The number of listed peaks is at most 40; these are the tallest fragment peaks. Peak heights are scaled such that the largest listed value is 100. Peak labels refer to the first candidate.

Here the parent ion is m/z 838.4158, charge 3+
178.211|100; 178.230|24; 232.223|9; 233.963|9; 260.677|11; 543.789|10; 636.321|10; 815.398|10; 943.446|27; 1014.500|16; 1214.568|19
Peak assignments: 815.398 is y7 | 943.446 is y9 | 1014.500 is y10 | 1214.568 is y12
Proposed peptide: SAQDK(+114.04)ALLQMVEAAGAAEDDPLR (uncertain)
Observed mass: 2512.226 Da

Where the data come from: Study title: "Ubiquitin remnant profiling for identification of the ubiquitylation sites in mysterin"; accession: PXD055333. The sample was sourced from Homo sapiens. Sample conditions: strain: HEK293T; material: cells; extract: K-ε-GG ubiquitin remnant peptide enrichment. The peptides result from digestion with trypsin. Instrument: Orbitrap Fusion Lumos (fragmentation by HCD).